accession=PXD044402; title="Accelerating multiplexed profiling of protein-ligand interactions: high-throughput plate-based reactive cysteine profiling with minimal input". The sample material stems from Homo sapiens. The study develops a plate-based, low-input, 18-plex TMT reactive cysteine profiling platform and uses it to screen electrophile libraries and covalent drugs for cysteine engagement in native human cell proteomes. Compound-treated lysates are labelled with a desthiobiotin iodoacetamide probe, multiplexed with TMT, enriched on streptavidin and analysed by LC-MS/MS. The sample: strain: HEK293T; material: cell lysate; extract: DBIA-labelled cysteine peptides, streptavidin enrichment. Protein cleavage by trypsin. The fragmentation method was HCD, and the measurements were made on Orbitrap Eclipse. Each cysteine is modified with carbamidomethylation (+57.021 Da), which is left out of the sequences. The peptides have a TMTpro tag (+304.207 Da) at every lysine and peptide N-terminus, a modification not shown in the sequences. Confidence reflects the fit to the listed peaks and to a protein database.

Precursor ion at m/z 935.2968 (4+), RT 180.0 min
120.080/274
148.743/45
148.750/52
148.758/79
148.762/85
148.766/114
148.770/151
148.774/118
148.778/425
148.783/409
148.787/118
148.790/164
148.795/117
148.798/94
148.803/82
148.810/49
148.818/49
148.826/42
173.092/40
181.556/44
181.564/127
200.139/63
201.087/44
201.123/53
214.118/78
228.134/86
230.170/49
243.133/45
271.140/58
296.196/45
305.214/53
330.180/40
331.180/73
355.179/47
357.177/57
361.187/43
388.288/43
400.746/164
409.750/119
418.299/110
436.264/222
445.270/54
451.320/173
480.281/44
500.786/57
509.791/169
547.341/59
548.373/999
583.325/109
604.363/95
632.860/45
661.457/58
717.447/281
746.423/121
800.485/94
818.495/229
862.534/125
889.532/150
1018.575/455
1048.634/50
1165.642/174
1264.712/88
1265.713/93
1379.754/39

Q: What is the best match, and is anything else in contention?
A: {"IEGLTAEFVNLEFLSLINVGLISVSNLPK": 0.99}

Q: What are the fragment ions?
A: 548.373 (y2), 1018.575 (b7), 717.447 (b4), 120.080 (imm F), 818.495 (b5), 1165.642 (b8), 451.320 (y1), 889.532 (b6), 862.534 (y5), 418.299 (b1), 604.363 (b3), 800.485 (b5-H2O), 1265.713 (b9 iso1), 1264.712 (b9), 228.134 (internal NL), 214.118 (internal VN), 200.139 (internal NL-CO), 547.341 (b2), 271.140 (internal NVG), 661.457 (y3), 357.177 (internal NLE), 201.123 (internal LS), 305.214 (tag ion), 1048.634 (y7), 243.133 (internal LE), 201.087 (internal AE), 361.187 (internal FVN), 173.092 (internal TA)